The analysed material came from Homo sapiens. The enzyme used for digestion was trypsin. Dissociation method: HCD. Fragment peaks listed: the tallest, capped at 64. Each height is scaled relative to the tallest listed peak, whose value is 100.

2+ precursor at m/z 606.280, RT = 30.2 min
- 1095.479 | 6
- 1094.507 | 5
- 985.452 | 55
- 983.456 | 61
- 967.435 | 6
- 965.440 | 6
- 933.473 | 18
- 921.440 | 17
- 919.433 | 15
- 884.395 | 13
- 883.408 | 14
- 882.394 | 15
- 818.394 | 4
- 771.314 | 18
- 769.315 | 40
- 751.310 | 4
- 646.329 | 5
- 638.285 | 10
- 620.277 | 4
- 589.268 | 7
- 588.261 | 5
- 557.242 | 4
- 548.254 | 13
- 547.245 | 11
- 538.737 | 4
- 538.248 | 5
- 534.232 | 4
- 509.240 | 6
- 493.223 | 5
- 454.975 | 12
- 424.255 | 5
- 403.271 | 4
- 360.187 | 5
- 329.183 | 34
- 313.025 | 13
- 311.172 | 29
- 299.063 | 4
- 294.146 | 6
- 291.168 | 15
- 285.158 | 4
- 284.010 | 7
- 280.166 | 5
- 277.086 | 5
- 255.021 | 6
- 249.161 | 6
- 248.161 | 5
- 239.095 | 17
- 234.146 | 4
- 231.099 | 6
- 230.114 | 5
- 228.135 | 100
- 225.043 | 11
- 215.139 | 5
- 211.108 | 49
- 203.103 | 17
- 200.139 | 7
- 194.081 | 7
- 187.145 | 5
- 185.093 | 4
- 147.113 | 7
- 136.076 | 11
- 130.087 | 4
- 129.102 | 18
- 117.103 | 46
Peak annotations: 147.113 [y1]; 234.146 [y2]; 291.168 [y3]; 509.240 [y5]; 638.285 [y6]; 983.456 [y9]; 228.135 [b2]; 329.183 [b3]; 129.102 [y1-H2O]; 130.087 [y1-NH3]; 620.277 [y6-H2O]; 751.310 [y7-H2O]; 965.440 [y9-H2O]; 211.108 [b2-NH3]; 311.172 [b3-H2O]; 424.255 [b4-H2O]; 200.139 [a2]; 187.145 [internal-TI-CO]; 215.139 [internal-TI]; 230.114 [internal-QT]
Call: VQTIMESMGSK picked at isotope +1
Probability: 90%
Close rivals: none close
Mods: none | Formula: C49H87N13O18S2 | Theoretical neutral mass: 1209.5733 Da | Share of listed intensity explained: 44% | Bond coverage: 7 of 10 | Protein's organism: Homo sapiens | Neutral mass: 1210.545 Da (M+1 peak) | Order not shown by the fragments: V1-Q2, I4-M5, S7-M8